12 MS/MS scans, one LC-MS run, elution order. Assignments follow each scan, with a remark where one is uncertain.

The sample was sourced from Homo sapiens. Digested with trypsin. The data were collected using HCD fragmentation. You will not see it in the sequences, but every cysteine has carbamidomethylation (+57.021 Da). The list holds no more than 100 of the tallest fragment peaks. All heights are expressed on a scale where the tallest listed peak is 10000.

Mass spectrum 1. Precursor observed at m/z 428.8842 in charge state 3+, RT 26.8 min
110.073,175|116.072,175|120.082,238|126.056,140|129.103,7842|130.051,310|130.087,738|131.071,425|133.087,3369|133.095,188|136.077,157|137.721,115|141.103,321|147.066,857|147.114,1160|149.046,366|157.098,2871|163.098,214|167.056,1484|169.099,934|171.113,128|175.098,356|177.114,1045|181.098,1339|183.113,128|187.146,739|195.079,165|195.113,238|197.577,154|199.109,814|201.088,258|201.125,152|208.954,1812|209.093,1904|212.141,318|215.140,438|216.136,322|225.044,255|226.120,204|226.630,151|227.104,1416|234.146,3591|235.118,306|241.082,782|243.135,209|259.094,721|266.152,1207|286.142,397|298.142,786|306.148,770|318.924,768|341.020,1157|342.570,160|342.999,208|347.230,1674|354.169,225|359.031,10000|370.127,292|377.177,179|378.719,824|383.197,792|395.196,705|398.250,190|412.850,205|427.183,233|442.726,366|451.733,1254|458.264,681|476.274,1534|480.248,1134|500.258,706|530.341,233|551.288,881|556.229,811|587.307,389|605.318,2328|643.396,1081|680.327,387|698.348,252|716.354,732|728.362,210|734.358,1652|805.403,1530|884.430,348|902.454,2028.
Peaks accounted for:
147.114: y1
234.146: y2
347.230: y3
476.274: y4
605.318: y5
734.358: y6
805.403: y7
902.454: y8
451.733: y8^2
500.258: y9^2
157.098: b2
286.142: b3
383.197: b4
480.248: b5
551.288: b6
680.327: b7
130.087: y1-NH3
216.136: y2-H2O
458.264: y4-H2O
587.307: y5-H2O
716.354: y6-H2O
884.430: y8-H2O
442.726: y8-H2O^2
129.103: a2
141.103: int(PA-CO)
169.099: int(PA)
183.113: int(LS-H2O)
195.113: int(PP)
199.109: int(EP-CO)
201.088: int(AE)
201.125: int(LS)
209.093: int(EP-H2O)
215.140: int(EL-CO)
227.104: int(EP)
241.082: int(EE-H2O)
243.135: int(EL)
259.094: int(EE)
266.152: int(PPA)
298.142: int(PAE)
395.196: int(EPPA)
427.183: int(PAEE)
556.229: int(PAEEE)
Candidate peptides: {"GVEPPAEEELSK": 0.99}
PTMs: none | Molecular formula: C55H89N13O22 | Monoisotopic mass: 1283.6245 Da | Bond coverage: 10 of 11 | Organism: Homo sapiens

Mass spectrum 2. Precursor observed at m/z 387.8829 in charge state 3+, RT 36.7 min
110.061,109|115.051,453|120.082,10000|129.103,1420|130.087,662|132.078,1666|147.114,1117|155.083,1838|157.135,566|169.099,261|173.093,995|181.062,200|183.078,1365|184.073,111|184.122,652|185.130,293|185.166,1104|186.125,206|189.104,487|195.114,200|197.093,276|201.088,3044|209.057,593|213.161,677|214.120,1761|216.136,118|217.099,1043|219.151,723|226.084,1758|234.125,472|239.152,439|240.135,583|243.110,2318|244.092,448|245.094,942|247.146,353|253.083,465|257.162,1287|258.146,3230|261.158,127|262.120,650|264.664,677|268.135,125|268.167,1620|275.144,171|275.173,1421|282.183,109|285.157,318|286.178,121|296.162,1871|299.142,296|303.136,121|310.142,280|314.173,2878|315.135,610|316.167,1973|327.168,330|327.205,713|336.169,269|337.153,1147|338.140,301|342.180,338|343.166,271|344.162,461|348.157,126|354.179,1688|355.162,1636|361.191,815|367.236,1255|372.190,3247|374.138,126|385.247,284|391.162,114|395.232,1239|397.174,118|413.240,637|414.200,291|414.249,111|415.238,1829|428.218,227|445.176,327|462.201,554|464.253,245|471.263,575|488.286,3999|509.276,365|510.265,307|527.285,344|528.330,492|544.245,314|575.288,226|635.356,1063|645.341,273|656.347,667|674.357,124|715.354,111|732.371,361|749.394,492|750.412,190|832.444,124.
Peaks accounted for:
147.114: y1
275.173: y2
195.114: y3^2
488.286: y4
635.356: y5
749.394: y6
201.088: b2
314.173: b3
413.240: b4
527.285: b5
674.357: b6
129.103: y1-H2O
130.087: y1-NH3
257.162: y2-H2O
258.146: y2-NH3
372.190: y3-NH3
471.263: y4-NH3
732.371: y6-NH3
183.078: b2-H2O
296.162: b3-H2O
395.232: b4-H2O
509.276: b5-H2O
510.265: b5-NH3
656.347: b6-H2O
173.093: a2
286.178: a3
385.247: a4
157.135: int(AI-CO)
185.130: int(AI)
185.166: int(IV-CO)
186.125: int(VN-CO)
213.161: int(IV)
214.120: int(VN)
219.151: int(FV-CO)
234.125: int(NF-CO)
243.110: int(NQ)
247.146: int(FV)
262.120: int(NF)
327.205: int(IVN)
342.180: int(VNQ)
361.191: int(VNF)
120.082: imm F
Candidate peptides: {"EAIVNFVNQK": 0.99}
PTMs: none | Molecular formula: C52H84N14O16 | Monoisotopic mass: 1160.6190 Da | Bond coverage: 8 of 9 | Organism: Homo sapiens

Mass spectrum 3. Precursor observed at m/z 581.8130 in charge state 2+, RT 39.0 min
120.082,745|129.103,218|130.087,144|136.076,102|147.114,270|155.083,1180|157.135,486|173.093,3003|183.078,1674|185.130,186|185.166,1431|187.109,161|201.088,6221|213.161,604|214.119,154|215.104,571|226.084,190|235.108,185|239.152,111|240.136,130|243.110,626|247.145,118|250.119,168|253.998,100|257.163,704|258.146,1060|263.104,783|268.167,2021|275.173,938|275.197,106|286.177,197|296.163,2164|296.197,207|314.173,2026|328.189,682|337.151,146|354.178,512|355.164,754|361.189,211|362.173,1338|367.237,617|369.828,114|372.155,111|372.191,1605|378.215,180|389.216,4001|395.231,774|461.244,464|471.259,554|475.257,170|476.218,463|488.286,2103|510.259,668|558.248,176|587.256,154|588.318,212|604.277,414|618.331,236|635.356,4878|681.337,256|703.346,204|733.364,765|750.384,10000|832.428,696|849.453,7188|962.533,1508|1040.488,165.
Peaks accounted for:
147.114: y1
275.173: y2
389.216: y3
488.286: y4
635.356: y5
750.384: y6
849.453: y7
962.533: y8
201.088: b2
314.173: b3
129.103: y1-H2O
130.087: y1-NH3
257.163: y2-H2O
258.146: y2-NH3
372.191: y3-NH3
471.259: y4-NH3
618.331: y5-NH3
733.364: y6-NH3
832.428: y7-NH3
183.078: b2-H2O
296.163: b3-H2O
395.231: b4-H2O
510.259: b5-H2O
173.093: a2
286.177: a3
157.135: int(AI-CO)
185.130: int(AI)
185.166: int(IV-CO)
187.109: int(VN[Deamidated]-CO)
213.161: int(IV)
214.119: int(VN)
215.104: int(VN[Deamidated])
235.108: int(N[Deamidated]F-CO)
243.110: int(NQ)
247.145: int(FV)
263.104: int(N[Deamidated]F)
328.189: int(IVN[Deamidated])
361.189: int(FVN)
362.173: int(VN[Deamidated]F)
461.244: int(VN[Deamidated]FV)
475.257: int(IVN[Deamidated]F)
476.218: int(N[Deamidated]FVN)
120.082: imm F
Candidate peptides: {"EAIVN[Deamidated]FVNQK": 0.99}
PTMs: deamidation on N5 | Molecular formula: C52H83N13O17 | Monoisotopic mass: 1161.6030 Da | Bond coverage: 8 of 9 | Organism: Homo sapiens

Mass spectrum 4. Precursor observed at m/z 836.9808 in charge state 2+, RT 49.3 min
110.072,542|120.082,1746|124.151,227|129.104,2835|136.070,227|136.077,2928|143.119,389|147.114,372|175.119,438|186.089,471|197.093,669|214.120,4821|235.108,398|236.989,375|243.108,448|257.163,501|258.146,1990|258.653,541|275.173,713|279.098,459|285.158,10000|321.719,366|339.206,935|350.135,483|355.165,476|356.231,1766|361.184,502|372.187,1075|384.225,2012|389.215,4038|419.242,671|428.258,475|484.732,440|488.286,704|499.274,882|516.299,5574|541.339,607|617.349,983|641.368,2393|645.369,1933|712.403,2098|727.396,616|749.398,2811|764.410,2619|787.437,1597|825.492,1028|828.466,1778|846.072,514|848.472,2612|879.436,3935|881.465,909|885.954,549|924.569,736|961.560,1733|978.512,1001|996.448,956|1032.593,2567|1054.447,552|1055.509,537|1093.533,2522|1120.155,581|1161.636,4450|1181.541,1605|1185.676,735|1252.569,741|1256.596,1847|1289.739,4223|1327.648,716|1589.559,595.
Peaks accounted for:
147.114: y1
275.173: y2
389.215: y3
488.286: y4
749.398: y6
848.472: y7
961.560: y8
1032.593: y9
1161.636: y10
1289.739: y11
645.369: y11^2
787.437: y14^2
214.120: b2
285.158: b3
384.225: b4
641.368: b6
712.403: b7
825.492: b8
924.569: b9
1185.676: b11
129.104: y1-H2O
258.146: y2-NH3
372.187: y3-NH3
197.093: b2-NH3
257.163: a3
356.231: a4
828.466: parent-NH3^2
186.089: int(NA)
120.082: imm F
Candidate peptides: {"VNAVKEAIVNFVNQK": 0.99}
PTMs: none | Molecular formula: C75H125N21O22 | Monoisotopic mass: 1671.9308 Da | Bond coverage: 13 of 14 | Organism: Homo sapiens

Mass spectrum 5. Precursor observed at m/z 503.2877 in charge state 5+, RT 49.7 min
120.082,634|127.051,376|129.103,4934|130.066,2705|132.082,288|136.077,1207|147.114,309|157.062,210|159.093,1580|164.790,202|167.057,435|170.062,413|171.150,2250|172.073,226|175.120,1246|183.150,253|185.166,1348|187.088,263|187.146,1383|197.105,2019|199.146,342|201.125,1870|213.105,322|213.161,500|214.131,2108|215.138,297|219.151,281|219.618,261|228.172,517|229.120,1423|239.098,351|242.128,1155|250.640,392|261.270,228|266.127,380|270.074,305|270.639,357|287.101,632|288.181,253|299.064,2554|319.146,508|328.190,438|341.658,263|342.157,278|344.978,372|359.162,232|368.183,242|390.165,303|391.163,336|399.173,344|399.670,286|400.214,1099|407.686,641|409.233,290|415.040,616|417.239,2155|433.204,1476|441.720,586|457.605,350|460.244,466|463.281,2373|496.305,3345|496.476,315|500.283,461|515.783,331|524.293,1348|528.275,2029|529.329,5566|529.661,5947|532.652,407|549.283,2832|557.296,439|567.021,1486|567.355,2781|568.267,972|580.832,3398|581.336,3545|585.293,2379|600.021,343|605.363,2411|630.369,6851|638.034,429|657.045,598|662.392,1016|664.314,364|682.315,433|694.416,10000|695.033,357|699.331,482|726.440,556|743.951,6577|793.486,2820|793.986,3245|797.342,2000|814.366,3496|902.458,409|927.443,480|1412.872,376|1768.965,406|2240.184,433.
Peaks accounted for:
175.120: y1
549.283: y4
664.314: y5
460.244: y7^2
524.293: y8^2
580.832: y9^2
630.369: y10^2
694.416: y11^2
463.281: y11^3
743.951: y12^2
496.305: y12^3
793.486: y13^2
529.329: y13^3
567.021: y14^3
605.363: y15^3
662.392: y17^3
214.131: b2
400.214: b3
528.275: b4
585.293: b5
699.331: b6
814.366: b7
407.686: b7^2
927.443: b8
902.458: y7-NH3
515.783: y8-NH3^2
197.105: b2-NH3
568.267: b5-NH3
682.315: b6-NH3
341.658: b6-NH3^2
797.342: b7-NH3
399.173: b7-NH3^2
557.296: a5
171.150: int(VV-CO)
172.073: int(GN)
185.166: int(IV-CO)
199.146: int(VV)
201.125: int(DI-CO)
213.161: int(IV)
228.172: int(VK)
229.120: int(DI)
287.101: int(GND)
328.190: int(DIV)
159.093: imm W
529.661: y13^3 M+1
567.355: y14^3 M+1
581.336: y9^2 M+1
793.986: y13^2 M+1
Candidate peptides: {"GRWQGNDIVVKVLKVRDWSTR": 0.99}
PTMs: none | Molecular formula: C112H182N36O30 | Monoisotopic mass: 2511.3823 Da | Bond coverage: 16 of 20 | Organism: Homo sapiens

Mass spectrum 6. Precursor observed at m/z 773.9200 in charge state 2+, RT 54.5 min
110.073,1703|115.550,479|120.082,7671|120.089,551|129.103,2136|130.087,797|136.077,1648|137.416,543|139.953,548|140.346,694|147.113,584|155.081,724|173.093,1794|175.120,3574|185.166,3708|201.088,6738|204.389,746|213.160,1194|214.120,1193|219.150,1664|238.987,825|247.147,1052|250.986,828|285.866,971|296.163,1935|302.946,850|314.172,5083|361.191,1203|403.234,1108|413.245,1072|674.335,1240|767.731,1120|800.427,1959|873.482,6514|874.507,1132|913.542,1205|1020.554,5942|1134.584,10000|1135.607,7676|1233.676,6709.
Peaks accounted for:
175.120: y1
403.234: y3
873.482: y7
1020.554: y8
1134.584: y9
1233.676: y10
201.088: b2
314.172: b3
413.245: b4
296.163: b3-H2O
173.093: a2
185.166: int(IV-CO)
213.160: int(IV)
214.120: int(VN)
219.150: int(FV-CO)
247.147: int(FV)
361.191: int(VNF)
120.082: imm F
Candidate peptides: {"EAIVNFVNQ[Deamidated]KLDR": 0.50, "EAIVNFVN[Deamidated]QKLDR": 0.45}
The peaks do not settle the modification site.
Organism: Homo sapiens

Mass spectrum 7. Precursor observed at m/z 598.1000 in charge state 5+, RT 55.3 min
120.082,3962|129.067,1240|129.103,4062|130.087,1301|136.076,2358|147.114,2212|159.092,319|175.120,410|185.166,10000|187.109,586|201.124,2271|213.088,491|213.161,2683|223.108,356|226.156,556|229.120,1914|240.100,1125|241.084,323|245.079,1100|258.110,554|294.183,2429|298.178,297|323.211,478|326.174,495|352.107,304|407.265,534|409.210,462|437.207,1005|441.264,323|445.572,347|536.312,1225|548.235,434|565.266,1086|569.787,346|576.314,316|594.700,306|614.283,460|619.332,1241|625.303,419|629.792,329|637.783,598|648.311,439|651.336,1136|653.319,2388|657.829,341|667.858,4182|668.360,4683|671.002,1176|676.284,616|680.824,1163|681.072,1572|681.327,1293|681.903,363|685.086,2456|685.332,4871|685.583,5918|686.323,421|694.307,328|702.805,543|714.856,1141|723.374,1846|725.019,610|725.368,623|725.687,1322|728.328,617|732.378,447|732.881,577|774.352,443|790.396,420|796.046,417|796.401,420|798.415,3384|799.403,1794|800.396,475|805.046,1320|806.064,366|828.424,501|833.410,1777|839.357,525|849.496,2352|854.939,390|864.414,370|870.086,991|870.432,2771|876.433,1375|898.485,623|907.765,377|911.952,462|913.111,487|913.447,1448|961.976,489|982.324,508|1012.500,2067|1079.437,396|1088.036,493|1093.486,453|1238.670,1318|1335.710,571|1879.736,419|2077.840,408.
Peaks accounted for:
147.114: y1
294.183: y2
407.265: y3
536.312: y4
651.336: y5
326.174: y5^2
798.415: y6
1012.500: y8
619.332: y10^2
667.858: y11^2
445.572: y11^3
732.378: y12^2
961.976: y16^2
725.019: y18^3
213.161: b2
129.103: y1-H2O
130.087: y1-NH3
723.374: y12-H2O^2
668.360: b6-NH3
796.401: b7-H2O
185.166: a2
594.700: parent-NH3^5
323.211: int(PPK)
120.082: imm F
136.076: imm Y
732.881: y12^2 M+1
Candidate peptides: {"LVEQ[Deamidated]LTEYSTDKDEPPKDVFDELFK": 0.95}
PTMs: deamidation on Q4 | Molecular formula: C135H204N28O48 | Monoisotopic mass: 2985.4383 Da | Bond coverage: 13 of 24 | Organism: Homo sapiens

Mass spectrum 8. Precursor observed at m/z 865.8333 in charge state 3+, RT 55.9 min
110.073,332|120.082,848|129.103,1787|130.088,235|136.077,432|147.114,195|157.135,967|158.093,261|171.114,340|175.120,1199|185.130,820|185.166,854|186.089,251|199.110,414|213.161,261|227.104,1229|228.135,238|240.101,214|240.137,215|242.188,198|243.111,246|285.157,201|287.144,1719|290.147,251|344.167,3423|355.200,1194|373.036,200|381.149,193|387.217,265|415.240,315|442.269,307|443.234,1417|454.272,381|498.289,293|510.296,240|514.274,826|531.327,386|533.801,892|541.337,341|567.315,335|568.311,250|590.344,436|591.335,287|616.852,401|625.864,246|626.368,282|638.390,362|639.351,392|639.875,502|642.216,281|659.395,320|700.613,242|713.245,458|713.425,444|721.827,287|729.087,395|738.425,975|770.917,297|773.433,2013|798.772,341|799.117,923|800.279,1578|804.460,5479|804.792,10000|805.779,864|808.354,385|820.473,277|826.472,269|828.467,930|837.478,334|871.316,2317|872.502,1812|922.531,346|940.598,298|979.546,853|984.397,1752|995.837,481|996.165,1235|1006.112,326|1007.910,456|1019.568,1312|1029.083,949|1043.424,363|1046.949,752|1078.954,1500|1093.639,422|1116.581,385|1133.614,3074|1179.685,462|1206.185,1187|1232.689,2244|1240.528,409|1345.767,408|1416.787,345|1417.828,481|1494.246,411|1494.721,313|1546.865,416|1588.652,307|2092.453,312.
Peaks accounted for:
175.120: y1
290.147: y2
531.327: y4
659.395: y5
773.433: y6
387.217: y6^2
872.502: y7
1019.568: y8
510.296: y8^2
1133.614: y9
567.315: y9^2
1232.689: y10
616.852: y10^2
1345.767: y11
1416.787: y12
837.478: y14^2
979.546: y17^2
1029.083: y18^2
1206.185: y21^2
804.460: y21^3
185.130: b2
638.390: b6
922.531: b9
1179.685: b11
590.344: b11^2
625.864: b12^2
158.093: y1-NH3
1116.581: y9-NH3
828.467: y14-H2O^2
157.135: a2
285.157: int(VNA)
355.200: int(PEK)
442.269: int(KEAI)
454.272: int(PEKV)
568.311: int(PEKVN)
639.351: int(PEKVNA)
120.082: imm F
626.368: b12^2 M+1
804.792: y21^3 M+1
Candidate peptides: {"LAPEKVNAVKEAIVNFVNQKLDR": 0.99}
PTMs: none | Molecular formula: C116H195N33O34 | Monoisotopic mass: 2594.4544 Da | Bond coverage: 15 of 22 | Organism: Homo sapiens

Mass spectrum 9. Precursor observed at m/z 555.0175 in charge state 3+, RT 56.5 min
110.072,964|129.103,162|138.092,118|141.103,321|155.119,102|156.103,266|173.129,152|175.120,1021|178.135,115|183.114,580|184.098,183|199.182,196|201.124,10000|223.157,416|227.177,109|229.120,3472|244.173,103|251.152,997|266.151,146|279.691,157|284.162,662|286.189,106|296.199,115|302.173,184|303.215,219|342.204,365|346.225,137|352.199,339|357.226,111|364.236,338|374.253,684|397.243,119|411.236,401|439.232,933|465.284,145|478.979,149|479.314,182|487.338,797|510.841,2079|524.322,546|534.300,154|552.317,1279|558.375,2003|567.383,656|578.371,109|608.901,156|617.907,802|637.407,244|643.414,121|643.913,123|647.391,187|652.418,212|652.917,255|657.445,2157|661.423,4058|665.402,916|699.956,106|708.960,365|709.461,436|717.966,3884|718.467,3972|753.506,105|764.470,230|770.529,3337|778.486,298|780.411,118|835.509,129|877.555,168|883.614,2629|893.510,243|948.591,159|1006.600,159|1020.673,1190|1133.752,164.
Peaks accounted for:
175.120: y1
303.215: y2
374.253: y3
487.338: y4
244.173: y4^2
558.375: y5
279.691: y5^2
657.445: y6
770.529: y7
883.614: y8
1020.673: y9
510.841: y9^2
1133.752: y10
567.383: y10^2
617.907: y11^2
661.423: y12^2
717.966: y13^2
478.979: y13^3
229.120: b2
342.204: b3
893.510: b8
1006.600: b9
286.189: y2-NH3
357.226: y3-NH3
753.506: y7-NH3
608.901: y11-H2O^2
652.418: y12-H2O^2
708.960: y13-H2O^2
201.124: a2
199.182: int(LL-CO)
223.157: int(LH-CO)
227.177: int(LL)
251.152: int(LH)
284.162: int(LST-H2O)
302.173: int(LST)
352.199: int(TLH)
364.236: int(LHL)
439.232: int(STLH)
465.284: int(TLHL)
110.072: imm H
479.314: y13^3 M+1
652.917: y12-H2O^2 M+1
709.461: y13-H2O^2 M+1
718.467: y13^2 M+1
Candidate peptides: {"DLLSTLHLLVALAKR": 0.99}
PTMs: none | Molecular formula: C76H135N21O20 | Monoisotopic mass: 1662.0192 Da | Bond coverage: 13 of 14 | Organism: Homo sapiens

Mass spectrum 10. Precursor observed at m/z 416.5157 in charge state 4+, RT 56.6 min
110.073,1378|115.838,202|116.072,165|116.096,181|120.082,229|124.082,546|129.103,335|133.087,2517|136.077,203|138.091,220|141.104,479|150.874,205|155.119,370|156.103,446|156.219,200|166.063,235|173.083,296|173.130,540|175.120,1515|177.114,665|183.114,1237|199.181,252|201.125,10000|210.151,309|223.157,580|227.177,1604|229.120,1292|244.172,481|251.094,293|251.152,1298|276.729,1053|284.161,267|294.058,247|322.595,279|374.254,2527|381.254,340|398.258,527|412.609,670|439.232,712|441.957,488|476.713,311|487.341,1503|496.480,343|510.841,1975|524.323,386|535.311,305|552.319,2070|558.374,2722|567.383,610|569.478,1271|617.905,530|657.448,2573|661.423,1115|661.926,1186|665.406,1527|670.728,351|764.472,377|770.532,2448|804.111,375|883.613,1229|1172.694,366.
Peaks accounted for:
175.120: y1
374.254: y3
487.341: y4
244.172: y4^2
558.374: y5
657.448: y6
770.532: y7
883.613: y8
510.841: y9^2
567.383: y10^2
617.905: y11^2
661.423: y12^2
229.120: b2
201.125: a2
199.181: int(LL-CO)
223.157: int(LH-CO)
227.177: int(LL)
251.152: int(LH)
439.232: int(STLH)
110.073: imm H
661.926: y12^2 M+1
Candidate peptides: {"DLLSTLHLLVALAKR": 0.99}
PTMs: none | Molecular formula: C76H135N21O20 | Monoisotopic mass: 1662.0192 Da | Bond coverage: 12 of 14 | Organism: Homo sapiens

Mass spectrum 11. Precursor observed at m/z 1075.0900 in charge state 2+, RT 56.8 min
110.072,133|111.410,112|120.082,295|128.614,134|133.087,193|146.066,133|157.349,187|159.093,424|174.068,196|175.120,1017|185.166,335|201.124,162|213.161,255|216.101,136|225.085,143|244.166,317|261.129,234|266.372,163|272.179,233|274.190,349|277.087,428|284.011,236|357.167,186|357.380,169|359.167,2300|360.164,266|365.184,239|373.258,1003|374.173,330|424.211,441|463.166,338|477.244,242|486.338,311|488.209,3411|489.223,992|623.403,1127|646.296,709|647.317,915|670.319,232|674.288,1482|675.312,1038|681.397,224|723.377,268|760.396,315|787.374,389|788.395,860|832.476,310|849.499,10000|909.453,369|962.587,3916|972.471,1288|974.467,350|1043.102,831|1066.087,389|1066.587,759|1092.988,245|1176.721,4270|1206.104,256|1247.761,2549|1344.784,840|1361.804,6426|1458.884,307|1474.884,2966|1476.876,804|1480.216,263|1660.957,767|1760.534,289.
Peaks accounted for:
175.120: y1
274.190: y2
373.258: y3
486.338: y4
623.403: y5
849.499: y7
962.587: y8
1176.721: y10
1247.761: y11
1361.804: y12
681.397: y12^2
1474.884: y13
1660.957: y14
213.161: b2
675.312: b5
788.395: b6
832.476: y7-NH3
1344.784: y12-NH3
185.166: a2
1043.102: parent-CH4SO^2
1066.087: parent-H2O^2
1066.587: parent-NH3^2
261.129: int(LM[Oxidation])
277.087: int(M[Oxidation]E)
463.166: int(M[Oxidation]EW)
110.072: imm H
159.093: imm W
Candidate peptides: {"VLM[Oxidation]EWINATLLPEHIVVR": 0.90}
PTMs: oxidation on M3 | Molecular formula: C99H161N25O26S | Monoisotopic mass: 2148.1765 Da | Bond coverage: 13 of 17 | Organism: Homo sapiens

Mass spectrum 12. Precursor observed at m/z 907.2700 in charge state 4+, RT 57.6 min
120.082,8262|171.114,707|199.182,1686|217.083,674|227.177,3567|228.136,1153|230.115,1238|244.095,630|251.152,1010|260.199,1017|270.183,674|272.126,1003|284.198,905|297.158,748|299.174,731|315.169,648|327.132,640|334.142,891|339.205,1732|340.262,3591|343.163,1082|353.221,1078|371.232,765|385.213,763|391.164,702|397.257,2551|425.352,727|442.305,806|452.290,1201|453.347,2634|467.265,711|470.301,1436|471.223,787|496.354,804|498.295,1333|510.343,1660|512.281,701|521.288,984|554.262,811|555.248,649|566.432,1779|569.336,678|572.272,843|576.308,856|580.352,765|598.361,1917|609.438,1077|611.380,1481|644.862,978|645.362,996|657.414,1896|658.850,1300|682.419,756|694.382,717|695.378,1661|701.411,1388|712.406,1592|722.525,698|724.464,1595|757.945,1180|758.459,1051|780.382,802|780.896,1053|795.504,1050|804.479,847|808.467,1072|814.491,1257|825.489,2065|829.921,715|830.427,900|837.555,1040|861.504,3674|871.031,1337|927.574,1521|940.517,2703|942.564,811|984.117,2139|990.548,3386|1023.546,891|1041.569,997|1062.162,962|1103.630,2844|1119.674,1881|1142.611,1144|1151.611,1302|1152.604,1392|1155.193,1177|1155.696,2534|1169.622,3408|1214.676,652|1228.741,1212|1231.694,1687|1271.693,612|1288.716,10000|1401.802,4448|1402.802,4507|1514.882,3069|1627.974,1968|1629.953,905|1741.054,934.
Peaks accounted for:
260.199: y2
397.257: y3
510.343: y4
657.414: y5
804.479: y6
861.504: y7
990.548: y8
1103.630: y9
1231.694: y10
1288.716: y11
644.862: y11^2
1401.802: y12
1514.882: y13
757.945: y13^2
1627.974: y14
814.491: y14^2
1741.054: y15
871.031: y15^2
927.574: y16^2
984.117: y17^2
1062.162: y19^2
1119.674: y20^2
1155.193: y21^2
171.114: b2
284.198: b3
371.232: b4
470.301: b5
598.361: b6
712.406: b7
825.489: b8
940.517: b9
1041.569: b10
1169.622: b11
1214.676: y10-NH3
1271.693: y11-NH3
353.221: b4-H2O
452.290: b5-H2O
580.352: b6-H2O
695.378: b7-NH3
808.467: b8-NH3
1023.546: b10-H2O
1151.611: b11-H2O
1152.604: b11-NH3
442.305: a5
199.182: int(IL-CO)
217.083: int(DT)
227.177: int(IL)
228.136: int(VQ)
230.115: int(TQ)
244.095: int(ADG)
251.152: int(LH)
270.183: int(GVI)
272.126: int(DGV)
297.158: int(SVQ-H2O)
299.174: int(IGQ)
315.169: int(SVQ)
334.142: int(FAD)
340.262: int(ILL)
343.163: int(NLD)
385.213: int(DGVI)
391.164: int(FADG)
453.347: int(ILLL)
471.223: int(QNLD)
120.082: imm F
645.362: y11^2 M+1
1155.696: y21^2 M+1
1402.802: y12 M+1
Candidate peptides: {"LGLSVQNLDTQFADGVILLLLIGQLEGFFLHLK at M+1": 0.85}
PTMs: none | Molecular formula: C171H274N40O46 | Monoisotopic mass: 3624.0331 Da | Bond coverage: 29 of 32 | Organism: Homo sapiens